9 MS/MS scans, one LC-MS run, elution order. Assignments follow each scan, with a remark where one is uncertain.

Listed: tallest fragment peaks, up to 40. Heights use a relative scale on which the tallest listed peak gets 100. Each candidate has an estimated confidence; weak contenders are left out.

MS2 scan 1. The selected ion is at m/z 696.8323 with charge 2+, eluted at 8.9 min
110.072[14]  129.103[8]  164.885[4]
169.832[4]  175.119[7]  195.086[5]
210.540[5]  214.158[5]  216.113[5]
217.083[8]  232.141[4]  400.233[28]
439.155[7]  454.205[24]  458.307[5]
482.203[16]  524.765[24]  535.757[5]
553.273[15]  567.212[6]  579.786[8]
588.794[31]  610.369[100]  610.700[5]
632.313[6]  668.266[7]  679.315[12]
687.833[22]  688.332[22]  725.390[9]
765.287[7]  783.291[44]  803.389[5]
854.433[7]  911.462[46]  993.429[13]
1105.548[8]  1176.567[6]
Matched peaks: 175.119 = y1, 232.141 = y2, 400.233 = y4, 610.369 = y6, 725.390 = y7, 854.433 = y8, 911.462 = y9, 524.765 = y10 2+, 1105.548 = y11, 553.273 = y11 2+, 1176.567 = y12, 588.794 = y12 2+, 217.083 = b2, 482.203 = b5, 668.266 = b7, 783.291 = b8, 993.429 = b10, 579.786 = y12-H2O 2+, 765.287 = b8-H2O, 454.205 = a5, 687.833 = precursor-H2O 2+, 439.155 = internal-HGED, 110.072 = H immonium, 688.332 = precursor-H2O 2+ isotope
Candidates:
#1 SEAGHGEDPLPAGR | 99%

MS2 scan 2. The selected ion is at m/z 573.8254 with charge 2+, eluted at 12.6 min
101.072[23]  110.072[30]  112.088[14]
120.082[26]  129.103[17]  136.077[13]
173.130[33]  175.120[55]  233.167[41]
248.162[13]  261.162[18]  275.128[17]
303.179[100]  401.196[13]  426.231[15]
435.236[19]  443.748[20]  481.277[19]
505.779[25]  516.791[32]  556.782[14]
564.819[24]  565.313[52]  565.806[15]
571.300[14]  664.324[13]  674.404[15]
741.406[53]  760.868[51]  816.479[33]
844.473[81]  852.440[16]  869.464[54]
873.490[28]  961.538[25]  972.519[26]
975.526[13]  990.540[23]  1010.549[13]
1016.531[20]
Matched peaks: 175.120 = y1, 303.179 = y2, 443.748 = y7 2+, 261.162 = b2, 844.473 = b7, 571.300 = y4-NH3, 741.406 = y6-NH3, 869.464 = y7-NH3, 435.236 = y7-NH3 2+, 1016.531 = y8-NH3, 233.167 = a2, 816.479 = a7, 564.819 = precursor-H2O 2+, 565.313 = precursor-NH3 2+, 101.072 = Q immonium, 112.088 = R-NH3 immonium, 120.082 = F immonium
Candidates:
#1 LFQGIREQR | 90%

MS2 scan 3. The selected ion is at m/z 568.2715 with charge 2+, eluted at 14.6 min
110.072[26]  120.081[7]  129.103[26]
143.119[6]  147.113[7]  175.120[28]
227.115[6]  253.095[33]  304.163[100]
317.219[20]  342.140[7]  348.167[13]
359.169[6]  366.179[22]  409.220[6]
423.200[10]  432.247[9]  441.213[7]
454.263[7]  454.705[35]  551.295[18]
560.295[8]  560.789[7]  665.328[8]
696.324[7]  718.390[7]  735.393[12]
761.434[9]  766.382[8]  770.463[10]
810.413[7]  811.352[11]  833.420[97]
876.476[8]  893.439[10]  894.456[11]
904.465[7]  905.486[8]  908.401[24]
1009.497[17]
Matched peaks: 147.113 = y1, 696.324 = y6, 811.352 = y7, 908.401 = y8, 454.705 = y8 2+, 129.103 = y1-H2O, 120.081 = F immonium
Candidates:
#1 AGVPDDGEFTK | 90%
Probable second peptide in the scan: SRDIVFDER [z=2] - 175.120 = y1, 304.163 = y2, 359.169 = b3, 665.328 = y5, 718.390 = b6, 833.420 = b7, 893.439 = y7

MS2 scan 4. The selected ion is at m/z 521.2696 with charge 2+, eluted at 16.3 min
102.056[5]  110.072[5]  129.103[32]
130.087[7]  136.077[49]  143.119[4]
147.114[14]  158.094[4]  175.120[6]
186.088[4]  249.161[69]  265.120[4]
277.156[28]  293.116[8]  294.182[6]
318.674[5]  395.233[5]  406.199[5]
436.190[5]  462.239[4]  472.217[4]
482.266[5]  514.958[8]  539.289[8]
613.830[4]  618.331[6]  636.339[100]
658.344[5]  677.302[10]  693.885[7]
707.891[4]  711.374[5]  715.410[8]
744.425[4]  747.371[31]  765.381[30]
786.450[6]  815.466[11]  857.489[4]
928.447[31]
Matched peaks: 147.114 = y1, 294.182 = y2, 395.233 = y3, 482.266 = y4, 539.289 = y5, 636.339 = y6, 318.674 = y6 2+, 765.381 = y7, 928.447 = y8, 277.156 = b2, 406.199 = b3, 129.103 = y1-H2O, 130.087 = y1-NH3, 618.331 = y6-H2O, 747.371 = y7-H2O, 249.161 = a2, 265.120 = internal-YE-CO, 293.116 = internal-YE, 102.056 = E immonium, 136.077 = Y immonium
Candidates:
#1 IYEPGSTFK | 99%

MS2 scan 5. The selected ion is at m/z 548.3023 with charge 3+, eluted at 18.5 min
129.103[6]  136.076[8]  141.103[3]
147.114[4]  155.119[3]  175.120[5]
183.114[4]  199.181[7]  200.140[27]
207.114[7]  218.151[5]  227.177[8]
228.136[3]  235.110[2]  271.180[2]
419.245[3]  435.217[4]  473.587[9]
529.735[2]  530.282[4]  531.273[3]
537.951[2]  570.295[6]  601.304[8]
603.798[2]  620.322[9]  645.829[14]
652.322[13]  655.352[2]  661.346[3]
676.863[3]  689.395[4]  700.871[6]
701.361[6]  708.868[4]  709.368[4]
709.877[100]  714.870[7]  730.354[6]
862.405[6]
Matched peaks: 147.114 = y1, 603.798 = y11 2+, 652.322 = y12 2+, 435.217 = y12 3+, 708.868 = y13 2+, 227.177 = b2, 129.103 = y1-H2O, 620.322 = y12-CH4SO 2+, 676.863 = y13-CH4SO 2+, 199.181 = a2, 709.368 = y13 2+ isotope
Candidates:
#1 LLLPAAGEREEM[+15.9949]AVK | 90%

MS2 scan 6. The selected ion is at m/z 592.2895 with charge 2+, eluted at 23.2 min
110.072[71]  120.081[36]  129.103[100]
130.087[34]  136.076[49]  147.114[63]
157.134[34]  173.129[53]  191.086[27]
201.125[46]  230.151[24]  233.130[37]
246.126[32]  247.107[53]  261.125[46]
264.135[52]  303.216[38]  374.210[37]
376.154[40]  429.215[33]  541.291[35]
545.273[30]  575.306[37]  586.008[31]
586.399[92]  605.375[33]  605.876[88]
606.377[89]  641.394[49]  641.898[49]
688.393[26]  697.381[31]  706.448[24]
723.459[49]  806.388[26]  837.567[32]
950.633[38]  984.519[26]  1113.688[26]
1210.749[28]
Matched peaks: 147.114 = y1, 575.306 = y5, 688.393 = y6, 129.103 = y1-H2O, 130.087 = y1-NH3, 545.273 = b5-CH4SO, 191.086 = a2, 136.076 = Y immonium
Candidates:
#1 M[+15.9949]ANYLGELEK | 90%

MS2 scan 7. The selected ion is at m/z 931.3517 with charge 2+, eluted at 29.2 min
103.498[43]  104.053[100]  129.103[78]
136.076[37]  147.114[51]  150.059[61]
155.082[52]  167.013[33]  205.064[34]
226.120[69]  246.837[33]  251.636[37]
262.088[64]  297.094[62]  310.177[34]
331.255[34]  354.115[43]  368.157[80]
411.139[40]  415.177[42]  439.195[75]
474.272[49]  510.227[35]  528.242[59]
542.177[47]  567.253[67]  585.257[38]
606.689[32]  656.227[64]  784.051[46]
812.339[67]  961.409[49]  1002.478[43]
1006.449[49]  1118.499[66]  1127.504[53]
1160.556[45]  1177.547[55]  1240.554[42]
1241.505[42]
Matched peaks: 150.059 = y1, 297.094 = y2, 354.115 = y3, 411.139 = y4, 542.177 = y5, 656.227 = y7, 528.242 = b7, 585.257 = b8, 368.157 = b5-H2O, 439.195 = b6-H2O, 510.227 = b7-H2O, 567.253 = b8-H2O, 812.339 = b11-H2O, 205.064 = internal-GM[+15.9949], 262.088 = internal-GGM[+15.9949], 104.053 = M immonium
Candidates:
#1 EAAGGAAGMGGMGGMGGMGGM[+15.9949]M | 70%
#2 EAAGGAAGMGGMGGMGGMGGMM[+15.9949] | 20%

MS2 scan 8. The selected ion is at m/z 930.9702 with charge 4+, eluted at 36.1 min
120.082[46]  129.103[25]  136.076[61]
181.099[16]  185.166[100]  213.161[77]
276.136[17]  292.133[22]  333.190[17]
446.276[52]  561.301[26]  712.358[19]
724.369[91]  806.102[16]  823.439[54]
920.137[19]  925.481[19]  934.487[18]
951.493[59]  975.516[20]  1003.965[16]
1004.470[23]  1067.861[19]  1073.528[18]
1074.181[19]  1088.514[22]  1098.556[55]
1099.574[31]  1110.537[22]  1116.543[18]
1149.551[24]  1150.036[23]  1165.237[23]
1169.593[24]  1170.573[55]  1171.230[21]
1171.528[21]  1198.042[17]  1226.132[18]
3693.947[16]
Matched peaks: 333.190 = y3, 446.276 = y4, 724.369 = y6, 823.439 = y7, 951.493 = y8, 1098.556 = y9, 712.358 = y12 2+, 213.161 = b2, 561.301 = b5, 1149.551 = b21 2+, 185.166 = a2, 276.136 = internal-FQ, 120.082 = F immonium, 136.076 = Y immonium
Candidates:
#1 LVYQGSYDDAFNKLKASPDQGPDLFQVYDIGTR | 90%

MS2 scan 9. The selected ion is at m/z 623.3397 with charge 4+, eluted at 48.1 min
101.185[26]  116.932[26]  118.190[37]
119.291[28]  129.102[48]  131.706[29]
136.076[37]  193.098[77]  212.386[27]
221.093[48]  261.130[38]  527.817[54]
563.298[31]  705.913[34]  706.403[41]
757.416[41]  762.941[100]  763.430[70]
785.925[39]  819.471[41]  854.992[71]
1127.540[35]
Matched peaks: 563.298 = y4, 527.817 = y8 2+, 762.941 = y12 2+, 819.471 = y13 2+, 854.992 = y14 2+, 757.416 = y19 3+, 221.093 = b2, 193.098 = a2, 261.130 = internal-LM[+15.9949], 136.076 = Y immonium
Candidates:
#1 GYLM[+15.9949]ETAALDELLHLLKPQYR | 90%

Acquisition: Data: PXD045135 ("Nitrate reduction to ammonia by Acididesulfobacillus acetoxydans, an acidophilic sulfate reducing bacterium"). The sample analysed here came from Acididesulfobacillus acetoxydans. Protease for the digest: trypsin. Fragmentation: HCD; instrument: Orbitrap Exploris 480.